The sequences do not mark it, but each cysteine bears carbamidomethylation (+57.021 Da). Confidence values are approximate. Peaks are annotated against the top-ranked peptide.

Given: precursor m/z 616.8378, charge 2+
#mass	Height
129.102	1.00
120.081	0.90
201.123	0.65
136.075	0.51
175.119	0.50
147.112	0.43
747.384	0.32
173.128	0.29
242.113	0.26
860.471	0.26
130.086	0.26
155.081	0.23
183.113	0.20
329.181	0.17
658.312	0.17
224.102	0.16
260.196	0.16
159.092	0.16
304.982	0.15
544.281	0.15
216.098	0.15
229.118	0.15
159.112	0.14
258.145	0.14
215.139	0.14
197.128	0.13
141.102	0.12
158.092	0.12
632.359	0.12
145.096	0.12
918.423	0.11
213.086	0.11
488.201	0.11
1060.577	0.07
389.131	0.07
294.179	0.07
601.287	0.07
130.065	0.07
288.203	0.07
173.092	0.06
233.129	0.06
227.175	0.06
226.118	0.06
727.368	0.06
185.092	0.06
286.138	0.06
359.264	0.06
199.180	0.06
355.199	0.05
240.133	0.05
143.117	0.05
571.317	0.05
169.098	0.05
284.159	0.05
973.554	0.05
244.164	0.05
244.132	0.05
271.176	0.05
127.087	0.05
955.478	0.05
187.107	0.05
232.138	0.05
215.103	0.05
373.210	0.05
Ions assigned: [(147.11, "y(1) +K"), (260.20, "y(2) +L"), (359.26, "y(3) +V"), (632.36, "y(6) +SAD"), (747.38, "y(7) +N(deam)"), (860.47, "y(8) +I"), (973.55, "y(9) +L"), (1060.58, "y(10) +S"), (173.09, "b(2) +AT"), (373.21, "b(4) +SL"), (129.10, "y(1)-H2O"), (130.09, "y(1)-NH3"), (155.08, "b(2)-H2O"), (242.11, "b(3)-H2O"), (355.20, "b(4)-H2O"), (955.48, "b(10)-H2O"), (145.10, "a(2)"), (286.14, "ADV internal"), (389.13, "N(deam)SAD internal")]
Ranking:
1. ATSLIN(deam)SADVLK [confident, 99%]
PTMs: deamidation on N6 | Mass error: -4.0 ppm | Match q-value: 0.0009 | From protein: DNA-directed RNA polymerase III subunit RPC7 (Polr3g, Q6NXY9) | Protein positions: 133-144 | Neutral mass: 1231.661 Da | Stretches of unproven order: A1-T2, S7-D9

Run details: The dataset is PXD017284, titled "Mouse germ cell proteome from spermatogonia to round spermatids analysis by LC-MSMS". Organism(s): Mus musculus. Conditions of this sample: material: male germ cells; fraction: fraction 2. Digestion was done with trypsin. Tandem mass spectra were obtained on Q Exactive HF by means of HCD fragmentation.